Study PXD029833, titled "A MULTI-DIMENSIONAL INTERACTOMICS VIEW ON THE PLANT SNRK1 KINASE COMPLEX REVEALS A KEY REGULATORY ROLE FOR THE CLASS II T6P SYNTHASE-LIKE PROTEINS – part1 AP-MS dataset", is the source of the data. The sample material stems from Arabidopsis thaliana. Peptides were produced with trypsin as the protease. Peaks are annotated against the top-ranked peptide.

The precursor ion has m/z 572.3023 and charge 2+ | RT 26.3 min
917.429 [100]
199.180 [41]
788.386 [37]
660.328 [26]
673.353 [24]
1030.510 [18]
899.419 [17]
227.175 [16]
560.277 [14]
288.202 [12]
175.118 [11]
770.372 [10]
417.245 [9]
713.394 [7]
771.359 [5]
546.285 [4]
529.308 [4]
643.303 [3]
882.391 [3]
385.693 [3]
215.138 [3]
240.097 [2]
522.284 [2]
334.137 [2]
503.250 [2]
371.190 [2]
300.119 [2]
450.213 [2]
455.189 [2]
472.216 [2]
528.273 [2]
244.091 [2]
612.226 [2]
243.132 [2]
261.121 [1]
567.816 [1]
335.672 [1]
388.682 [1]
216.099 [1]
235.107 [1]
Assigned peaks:
175.118  y1 +R
288.202  y2 +L
417.245  y3 +E
546.285  y4 +E
660.328  y5 +N
788.386  y6 +Q
917.429  y7 +E
1030.510  y8 +L
227.175  b2 +LL
528.273  y4-H2O
643.303  y5-NH3
770.372  y6-H2O
771.359  y6-NH3
385.693  y6-H2O 2+
899.419  y7-H2O
450.213  y7-H2O 2+
199.180  a2
215.138  LE-CO internal
216.099  NE-CO internal
243.132  LE internal
244.091  NE internal
371.190  LEQ internal
Top candidate: LLEQNEELR (99%)
PTMs: none; Calculated monoisotopic mass: 1142.5932 Da; Precursor mass error: -2.7 ppm; Cleavages seen: 8 of 8